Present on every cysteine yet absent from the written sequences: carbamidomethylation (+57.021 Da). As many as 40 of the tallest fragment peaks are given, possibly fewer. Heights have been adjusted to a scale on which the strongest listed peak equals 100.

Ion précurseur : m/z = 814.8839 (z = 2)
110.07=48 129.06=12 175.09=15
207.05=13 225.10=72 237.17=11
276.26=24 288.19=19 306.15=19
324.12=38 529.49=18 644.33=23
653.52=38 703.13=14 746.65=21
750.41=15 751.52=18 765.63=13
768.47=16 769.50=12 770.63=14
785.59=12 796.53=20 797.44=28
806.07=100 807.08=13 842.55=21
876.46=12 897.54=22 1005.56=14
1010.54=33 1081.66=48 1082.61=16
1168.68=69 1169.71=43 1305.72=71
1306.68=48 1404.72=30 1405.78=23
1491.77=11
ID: HSVHSALEQCTGFR (high, 99%)
Modifications: only the fixed ones
Formula: C68H105N23O22S
Mass error: +0.4 ppm
Intensity explained: 72%
Species: Toxoplasma gondii
Ions assigned: [(175.09, "y1"), (768.47, "y6"), (897.54, "y7"), (1010.54, "y8"), (1081.66, "y9"), (1168.68, "y10"), (1305.72, "y11"), (653.52, "y11++"), (1404.72, "y12"), (703.13, "y12++"), (1491.77, "y13"), (746.65, "y13++"), (225.10, "b2"), (324.12, "b3"), (750.41, "y6-H2O"), (751.52, "y6-NH3"), (207.05, "b2-H2O"), (306.15, "b3-H2O"), (806.07, "parent-H2O++"), (1082.61, "y9 iso1"), (1169.71, "y10 iso1"), (1306.68, "y11 iso1"), (1405.78, "y12 iso1")]

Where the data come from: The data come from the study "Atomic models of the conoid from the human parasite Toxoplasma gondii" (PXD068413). The sample comes from Toxoplasma gondii. The sample was digested using trypsin. The data come from Orbitrap Eclipse. The fragment scans are low resolution (about ±0.5 m/z).